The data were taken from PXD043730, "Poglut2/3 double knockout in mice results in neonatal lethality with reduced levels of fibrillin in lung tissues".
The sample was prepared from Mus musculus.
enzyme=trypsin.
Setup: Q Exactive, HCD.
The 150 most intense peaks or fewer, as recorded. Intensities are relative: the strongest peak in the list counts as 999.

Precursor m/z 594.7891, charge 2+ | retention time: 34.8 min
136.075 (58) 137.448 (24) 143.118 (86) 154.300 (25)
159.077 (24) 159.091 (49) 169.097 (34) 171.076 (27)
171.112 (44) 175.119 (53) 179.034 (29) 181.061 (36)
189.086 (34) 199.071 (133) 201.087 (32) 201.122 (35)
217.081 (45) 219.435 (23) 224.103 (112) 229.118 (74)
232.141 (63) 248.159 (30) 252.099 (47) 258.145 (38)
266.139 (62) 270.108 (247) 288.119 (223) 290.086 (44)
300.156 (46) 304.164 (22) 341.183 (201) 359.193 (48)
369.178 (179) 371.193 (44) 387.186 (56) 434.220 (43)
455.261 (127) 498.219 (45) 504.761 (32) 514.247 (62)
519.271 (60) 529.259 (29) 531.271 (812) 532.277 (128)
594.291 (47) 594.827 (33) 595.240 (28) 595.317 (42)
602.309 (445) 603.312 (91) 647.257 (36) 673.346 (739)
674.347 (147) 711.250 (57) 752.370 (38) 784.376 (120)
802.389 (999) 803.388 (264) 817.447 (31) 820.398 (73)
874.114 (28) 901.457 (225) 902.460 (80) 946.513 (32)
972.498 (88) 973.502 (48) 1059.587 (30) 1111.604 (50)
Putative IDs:
1. ESAVEAAPAMGR	0.99
Modifications: none
Molecular formula: C48H81N15O18S
Explained intensity: 79%
Bond coverage: 9 of 11
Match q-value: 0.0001
Source protein: Semaphorin-3B (Sema3b, Q62177)
Location: 247-258
Order taken from the database: E1-S2, A9-M10
Assignments: 175.119 -> y1 | 232.141 -> y2 | 434.220 -> y4 | 531.271 -> y5 | 602.309 -> y6 | 673.346 -> y7 | 802.389 -> y8 | 901.457 -> y9 | 972.498 -> y10 | 217.081 -> b2 | 288.119 -> b3 | 387.186 -> b4 | 514.247 -> y5-NH3 | 784.376 -> y8-H2O | 199.071 -> b2-H2O | 270.108 -> b3-H2O | 369.178 -> b4-H2O | 498.219 -> b5-H2O | 189.086 -> a2 | 359.193 -> a4 | 143.118 -> internal AV-CO | 159.077 -> internal SA | 169.097 -> internal AP | 171.112 -> internal AV | 201.087 -> internal EA | 201.122 -> internal VE-CO | 229.118 -> internal VE | 258.145 -> internal SAV | 300.156 -> internal AVE | 371.193 -> internal AVEA | 532.277 -> y5 iso1 | 603.312 -> y6 iso1 | 674.347 -> y7 iso1 | 803.388 -> y8 iso1 | 902.460 -> y9 iso1 | 973.502 -> y10 iso1